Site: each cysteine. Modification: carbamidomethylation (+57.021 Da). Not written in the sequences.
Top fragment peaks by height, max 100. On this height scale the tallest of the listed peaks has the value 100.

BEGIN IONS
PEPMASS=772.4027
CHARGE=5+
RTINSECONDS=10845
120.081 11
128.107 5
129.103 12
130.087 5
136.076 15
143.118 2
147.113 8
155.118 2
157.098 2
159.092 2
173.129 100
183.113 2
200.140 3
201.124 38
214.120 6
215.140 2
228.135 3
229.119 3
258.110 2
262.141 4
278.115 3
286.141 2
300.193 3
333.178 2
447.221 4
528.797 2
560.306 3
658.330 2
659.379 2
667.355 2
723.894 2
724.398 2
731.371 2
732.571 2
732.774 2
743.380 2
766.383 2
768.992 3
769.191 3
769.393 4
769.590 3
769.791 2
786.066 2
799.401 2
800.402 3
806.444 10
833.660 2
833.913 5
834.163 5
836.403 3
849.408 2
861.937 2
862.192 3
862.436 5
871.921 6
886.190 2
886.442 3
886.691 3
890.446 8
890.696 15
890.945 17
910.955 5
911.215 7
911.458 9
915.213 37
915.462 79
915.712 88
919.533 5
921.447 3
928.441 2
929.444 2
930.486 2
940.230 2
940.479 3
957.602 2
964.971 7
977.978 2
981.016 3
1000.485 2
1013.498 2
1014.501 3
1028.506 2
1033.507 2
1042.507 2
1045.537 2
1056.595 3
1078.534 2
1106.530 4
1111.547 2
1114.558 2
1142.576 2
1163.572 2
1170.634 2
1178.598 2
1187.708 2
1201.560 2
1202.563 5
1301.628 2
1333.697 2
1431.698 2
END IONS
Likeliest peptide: TVVNLTNHSYFNLAGHETGVQEIYNHIFVINADK [confident, 99%]
Mods: none; Theoretical neutral mass: 3856.9173 Da; Matched intensity: 39%; Cleavages seen: 19 of 33; Observed mass: 3856.977 Da
What each peak is:
Imm-F	120.081
y1-H2O	129.103
y1-NH3	130.087
Imm-Y	136.076
y1	147.113
a2	173.129
b2-H2O	183.113
b2	201.124
y2	262.141
b3	300.193
y3	333.178
y4	447.221
y9(2+)	528.797
y5	560.306
y6	659.379
y11(2+)	667.355
y12(2+)	723.894
b7-H2O	724.398
b13-H2O(2+)	743.380
p-NH3(5+)	768.992
p-NH3(5+)+i	769.191
p-NH3(5+)+2i	769.393
p-NH3(5+)+3i	769.590
y7	806.444
y8	919.533
y16(2+)	930.486
y17(2+)	981.016
b19(2+)	1028.506
y18(2+)	1045.537
y9	1056.595
y20(2+)	1142.576
y10	1170.634
y11	1333.697

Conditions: Origin (species): Bombyx mori. The proteins were cleaved with trypsin. Which instrument and fragmentation? Q Exactive HF and HCD.